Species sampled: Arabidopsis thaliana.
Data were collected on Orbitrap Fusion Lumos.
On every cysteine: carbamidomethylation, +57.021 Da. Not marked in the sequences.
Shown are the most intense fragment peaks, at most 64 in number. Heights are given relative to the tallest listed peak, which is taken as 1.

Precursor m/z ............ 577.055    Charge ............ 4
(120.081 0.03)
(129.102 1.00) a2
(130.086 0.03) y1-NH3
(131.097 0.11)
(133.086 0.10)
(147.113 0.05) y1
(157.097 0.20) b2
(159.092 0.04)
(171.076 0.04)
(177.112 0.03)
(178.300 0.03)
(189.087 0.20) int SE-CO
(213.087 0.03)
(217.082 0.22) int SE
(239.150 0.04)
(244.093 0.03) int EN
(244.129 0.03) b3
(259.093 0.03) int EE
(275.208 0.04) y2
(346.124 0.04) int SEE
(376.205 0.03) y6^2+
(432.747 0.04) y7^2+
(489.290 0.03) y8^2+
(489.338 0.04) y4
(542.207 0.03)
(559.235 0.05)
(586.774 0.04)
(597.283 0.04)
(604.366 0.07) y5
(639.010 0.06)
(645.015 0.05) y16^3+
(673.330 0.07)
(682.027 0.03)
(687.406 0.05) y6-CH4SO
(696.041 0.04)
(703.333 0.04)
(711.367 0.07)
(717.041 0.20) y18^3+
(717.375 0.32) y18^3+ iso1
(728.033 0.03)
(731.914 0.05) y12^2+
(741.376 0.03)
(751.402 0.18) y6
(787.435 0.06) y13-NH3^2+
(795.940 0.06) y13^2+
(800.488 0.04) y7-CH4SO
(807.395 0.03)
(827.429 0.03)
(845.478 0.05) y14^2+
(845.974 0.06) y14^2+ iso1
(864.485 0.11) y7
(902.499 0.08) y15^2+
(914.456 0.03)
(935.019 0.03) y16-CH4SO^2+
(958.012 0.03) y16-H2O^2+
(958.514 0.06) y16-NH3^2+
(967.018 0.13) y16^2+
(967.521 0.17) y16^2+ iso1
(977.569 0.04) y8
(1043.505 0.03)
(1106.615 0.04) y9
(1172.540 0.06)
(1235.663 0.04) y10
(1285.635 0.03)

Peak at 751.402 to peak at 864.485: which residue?
They sit 113.083 apart, and that matches leucine or isoleucine (L/I) (residue mass 113.084).

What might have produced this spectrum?
GVSEENVQKVEELIM(ox)DTLKK [99%]

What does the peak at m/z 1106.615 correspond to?
Peak m/z 1106.615 -> y9: the last 9 residues (ELIMDTLKK), charge 1+.

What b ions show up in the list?
b2 and b3.

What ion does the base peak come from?
The identity of the m/z 129.102 peak is a2: the first 2 residues (GV), charge 1+, minus CO.